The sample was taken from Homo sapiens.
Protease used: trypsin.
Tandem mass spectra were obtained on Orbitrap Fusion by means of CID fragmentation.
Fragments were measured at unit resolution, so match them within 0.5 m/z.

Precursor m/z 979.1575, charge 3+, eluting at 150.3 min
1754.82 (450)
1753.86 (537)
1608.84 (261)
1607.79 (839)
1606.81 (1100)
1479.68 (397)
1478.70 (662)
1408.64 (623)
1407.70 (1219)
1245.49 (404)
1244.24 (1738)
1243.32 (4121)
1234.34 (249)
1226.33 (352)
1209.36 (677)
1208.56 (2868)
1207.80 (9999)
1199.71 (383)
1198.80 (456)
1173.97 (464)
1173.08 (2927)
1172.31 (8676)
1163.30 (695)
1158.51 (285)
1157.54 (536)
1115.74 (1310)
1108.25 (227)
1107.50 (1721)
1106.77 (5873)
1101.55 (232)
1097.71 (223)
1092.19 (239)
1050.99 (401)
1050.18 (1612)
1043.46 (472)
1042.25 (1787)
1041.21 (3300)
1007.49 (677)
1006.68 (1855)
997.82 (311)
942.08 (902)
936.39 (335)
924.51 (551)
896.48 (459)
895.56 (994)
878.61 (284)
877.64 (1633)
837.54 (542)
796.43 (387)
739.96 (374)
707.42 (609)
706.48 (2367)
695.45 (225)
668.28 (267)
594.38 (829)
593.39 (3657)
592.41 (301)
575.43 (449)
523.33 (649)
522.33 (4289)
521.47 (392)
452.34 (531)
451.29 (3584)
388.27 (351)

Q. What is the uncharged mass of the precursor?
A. With 1.00728 as the proton mass, (m/z − 1.00728) × 3 = 2934.451 Da.

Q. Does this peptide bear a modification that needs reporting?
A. Yes. The peptide carries the following: a TMTpro tag on the N-terminus and a TMTpro tag on K20.

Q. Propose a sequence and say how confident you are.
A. [TMTpro]-DFTQVFDSYAQFEESMIAAK[TMTpro], confident

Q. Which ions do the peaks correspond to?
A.
mz,ion
451.29,y1
452.34,y1 M+1
522.33,y2
523.33,y2 M+1
575.43,y3-H2O
593.39,y3
594.38,y3 M+1
668.28,b3
706.48,y4
707.42,y4 M+1
739.96,b10^2+
796.43,b4
837.54,y5
877.64,b12^2+
895.56,b5
896.48,b5 M+1
924.51,y6
942.08,b13^2+
1006.68,b14^2+
1041.21,b15-H2O^2+
1050.18,b15^2+
1106.77,b16-H2O^2+
1115.74,b16^2+
1157.54,b7
1158.51,b7 M+1
1172.31,b17^2+
1207.80,b18^2+
1243.32,b19^2+
1407.70,b9
1408.64,b9 M+1
1478.70,b10
1479.68,b10 M+1
1606.81,b11
1607.79,b11 M+1
1753.86,b12
1754.82,b12 M+1

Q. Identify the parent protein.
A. Pre-mRNA-splicing factor SYF1 (XAB2, Q9HCS7), residues 291 to 310.

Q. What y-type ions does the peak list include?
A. y1, y2, y3, y4, y5 and y6.

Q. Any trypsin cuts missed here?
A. No, none.

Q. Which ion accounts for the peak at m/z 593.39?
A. The peak at m/z 593.39 is assigned to y3, which represents the last 3 residues (AAK), charge 1+.